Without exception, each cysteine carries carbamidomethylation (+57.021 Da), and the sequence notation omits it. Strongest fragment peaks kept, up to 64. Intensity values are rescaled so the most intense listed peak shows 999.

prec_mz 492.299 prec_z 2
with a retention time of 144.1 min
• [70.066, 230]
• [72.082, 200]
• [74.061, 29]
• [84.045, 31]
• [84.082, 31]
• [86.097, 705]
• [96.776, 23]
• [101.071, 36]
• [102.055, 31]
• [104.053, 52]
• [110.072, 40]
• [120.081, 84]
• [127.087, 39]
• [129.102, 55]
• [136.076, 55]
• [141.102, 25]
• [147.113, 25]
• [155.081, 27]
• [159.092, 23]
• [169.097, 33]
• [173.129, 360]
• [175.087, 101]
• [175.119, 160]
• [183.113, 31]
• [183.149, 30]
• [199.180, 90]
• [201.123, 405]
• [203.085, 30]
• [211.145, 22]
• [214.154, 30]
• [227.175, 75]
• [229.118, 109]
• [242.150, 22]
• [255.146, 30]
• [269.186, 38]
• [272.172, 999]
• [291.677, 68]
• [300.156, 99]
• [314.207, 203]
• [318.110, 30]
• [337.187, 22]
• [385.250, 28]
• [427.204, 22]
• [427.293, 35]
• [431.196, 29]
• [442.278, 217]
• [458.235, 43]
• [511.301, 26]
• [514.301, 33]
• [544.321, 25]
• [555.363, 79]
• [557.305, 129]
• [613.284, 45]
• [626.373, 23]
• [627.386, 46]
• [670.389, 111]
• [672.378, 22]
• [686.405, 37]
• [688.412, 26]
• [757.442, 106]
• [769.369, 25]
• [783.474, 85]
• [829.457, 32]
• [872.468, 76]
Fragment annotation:
ion	m/z
y1	175.119
y2	272.172
y4	458.235
y5	557.305
y6	670.389
y7	783.474
b2	201.123
b3	314.207
b4	427.293
y2-NH3	255.146
b2-H2O	183.113
a2	173.129
internal LL-CO	199.180
internal LL	227.175
imm(P)	70.066
imm(V)	72.082
imm(L/I)	86.097
Sequence: SLLLVADPR (confidence 99%)
Modifications: none; Chemical formula: C44H78N12O13; Calculated monoisotopic mass: 982.5811 Da; Matched intensity: 65%; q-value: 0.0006

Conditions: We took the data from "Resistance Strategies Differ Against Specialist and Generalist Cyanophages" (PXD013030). Sample details: organism: Synechococcus; treatment: cyanophage infection. The digestion used trypsin. For these measurements the instrument was Q Exactive and fragmentation was done by HCD.